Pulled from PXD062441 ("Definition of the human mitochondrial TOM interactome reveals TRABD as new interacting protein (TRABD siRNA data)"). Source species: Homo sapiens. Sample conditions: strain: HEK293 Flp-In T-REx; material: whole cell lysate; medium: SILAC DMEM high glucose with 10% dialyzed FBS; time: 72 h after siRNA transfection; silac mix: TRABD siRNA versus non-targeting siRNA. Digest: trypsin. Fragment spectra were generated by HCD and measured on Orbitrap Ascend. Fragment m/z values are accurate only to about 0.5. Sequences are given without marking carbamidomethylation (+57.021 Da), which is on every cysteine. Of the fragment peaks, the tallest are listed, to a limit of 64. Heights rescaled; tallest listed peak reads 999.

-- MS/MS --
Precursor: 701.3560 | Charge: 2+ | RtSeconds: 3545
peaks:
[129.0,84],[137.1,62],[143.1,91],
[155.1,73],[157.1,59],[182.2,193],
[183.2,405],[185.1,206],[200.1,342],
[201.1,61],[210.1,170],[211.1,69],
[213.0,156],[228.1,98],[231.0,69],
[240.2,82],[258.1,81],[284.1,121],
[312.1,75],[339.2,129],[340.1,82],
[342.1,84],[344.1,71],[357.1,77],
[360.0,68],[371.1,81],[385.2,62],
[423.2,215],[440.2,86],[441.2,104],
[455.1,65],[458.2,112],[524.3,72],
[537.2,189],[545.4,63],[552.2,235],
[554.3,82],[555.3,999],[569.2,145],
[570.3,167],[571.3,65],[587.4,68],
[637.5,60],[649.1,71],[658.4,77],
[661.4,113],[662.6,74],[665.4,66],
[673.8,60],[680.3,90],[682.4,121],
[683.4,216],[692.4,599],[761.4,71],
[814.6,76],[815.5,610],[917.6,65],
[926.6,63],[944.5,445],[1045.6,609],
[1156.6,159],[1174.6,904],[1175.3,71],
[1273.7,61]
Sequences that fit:
  QVETELFPCLR[+10.0083] (prob. 0.99)
Modifications: a heavy SILAC label on R11 | Calculated mass: 1400.6998 Da | Order taken from the database: L6-F7, P8-L10
Labelled peaks: y_1+ 185.1; y_4+ 555.3; y_6+ 815.5; y_7+ 944.5; y_8+ 1045.6; y_9+ 1174.6; y_10+ 1273.7; y_10++ 637.5; b_2+ 228.1; b_3+ 357.1; b_5+ 587.4; y_4-H2O+ 537.2; y_9-H2O+ 1156.6; b_2-H2O+ 210.1; b_3-H2O+ 339.2; b_4-H2O+ 440.2; b_5-H2O+ 569.2; b_5-NH3+ 570.3; b_6-H2O+ 682.4; b_6-NH3+ 683.4; a_2+ 200.1; b_4-NH3+ or y_3-NH3+ 441.2; b_4+ or y_3+ 458.2; precursor-H2O++ 692.4; b_5-NH3+ iso1 571.3